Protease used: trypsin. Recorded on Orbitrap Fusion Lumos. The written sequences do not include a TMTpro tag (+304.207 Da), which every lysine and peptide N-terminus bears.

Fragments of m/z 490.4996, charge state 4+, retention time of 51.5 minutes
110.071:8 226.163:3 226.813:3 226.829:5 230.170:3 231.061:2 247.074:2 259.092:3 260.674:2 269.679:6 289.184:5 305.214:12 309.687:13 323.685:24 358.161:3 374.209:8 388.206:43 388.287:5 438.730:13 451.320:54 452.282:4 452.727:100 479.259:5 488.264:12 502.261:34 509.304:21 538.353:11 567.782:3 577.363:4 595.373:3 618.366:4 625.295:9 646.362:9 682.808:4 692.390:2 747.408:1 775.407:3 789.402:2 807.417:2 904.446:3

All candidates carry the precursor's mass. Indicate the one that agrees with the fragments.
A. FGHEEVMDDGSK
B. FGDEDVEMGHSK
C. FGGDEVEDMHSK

Option A. Tally of matched b and y ions: 17 for A, 6 for B and 6 for C.

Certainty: almost certain
Annotation:
ion	m/z
imm H	110.071
y(1)^2+	226.163
internal-DD	231.061
internal-MD	247.074
internal-EE	259.092
y(2)-H2O^2+	260.674
y(2)^2+	269.679
y(3)-H2O^2+	289.184
cleaved tag	305.214
b(3)^2+	323.685
internal-EEV	358.161
b(4)^2+	388.206
y(1)	451.320
b(1)	452.282
b(5)^2+	452.727
b(6)^2+	502.261
b(2)	509.304
y(2)	538.353
b(7)^2+	567.782
y(3)-H2O	577.363
y(3)	595.373
a(3)	618.366
b(8)^2+	625.295
b(3)	646.362
b(9)^2+	682.808
y(4)-H2O	692.390
a(4)	747.408
b(4)	775.407
y(5)-H2O	807.417
b(5)	904.446